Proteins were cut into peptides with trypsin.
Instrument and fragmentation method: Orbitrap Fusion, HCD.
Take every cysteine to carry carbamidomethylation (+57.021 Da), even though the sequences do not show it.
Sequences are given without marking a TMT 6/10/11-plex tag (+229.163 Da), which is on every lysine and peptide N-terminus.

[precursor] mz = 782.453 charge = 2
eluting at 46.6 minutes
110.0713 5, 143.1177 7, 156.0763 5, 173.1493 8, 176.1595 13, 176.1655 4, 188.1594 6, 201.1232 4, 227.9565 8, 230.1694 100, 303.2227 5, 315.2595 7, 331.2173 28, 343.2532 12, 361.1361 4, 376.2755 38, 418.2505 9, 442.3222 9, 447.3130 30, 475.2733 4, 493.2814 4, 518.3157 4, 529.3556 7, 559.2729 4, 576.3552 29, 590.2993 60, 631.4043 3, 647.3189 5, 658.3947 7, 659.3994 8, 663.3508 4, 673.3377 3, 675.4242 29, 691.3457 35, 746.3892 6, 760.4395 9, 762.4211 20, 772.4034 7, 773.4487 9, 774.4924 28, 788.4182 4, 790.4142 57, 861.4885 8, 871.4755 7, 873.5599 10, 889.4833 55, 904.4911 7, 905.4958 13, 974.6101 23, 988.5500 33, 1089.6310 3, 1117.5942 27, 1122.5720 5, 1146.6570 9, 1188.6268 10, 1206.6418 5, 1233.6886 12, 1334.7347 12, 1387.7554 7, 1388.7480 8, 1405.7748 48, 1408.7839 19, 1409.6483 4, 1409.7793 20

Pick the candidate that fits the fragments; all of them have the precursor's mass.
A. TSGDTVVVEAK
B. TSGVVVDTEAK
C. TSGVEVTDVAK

Result: A, TSGDTVVVEAK. Matched ions (b and y): 20 for A, 12 for B and 10 for C.

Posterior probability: 99%
Peaks accounted for:
201.1232: int TV
230.1694: tag ion
303.2227: a1
331.2173: b1
361.1361: int SGDT
376.2755: y1
418.2505: b2
447.3130: y2
475.2733: b3
576.3552: y3
590.2993: b4
658.3947: y4-NH3
663.3508: a5
673.3377: b5-H2O
675.4242: y4
691.3457: b5
762.4211: a6
772.4034: b6-H2O
773.4487: parent-H2O²⁺
774.4924: y5
790.4142: b6
861.4885: a7
871.4755: b7-H2O
873.5599: y6
889.4833: b7
974.6101: y7
988.5500: b8
1089.6310: y8
1117.5942: b9
1146.6570: y9
1188.6268: b10
1233.6886: y10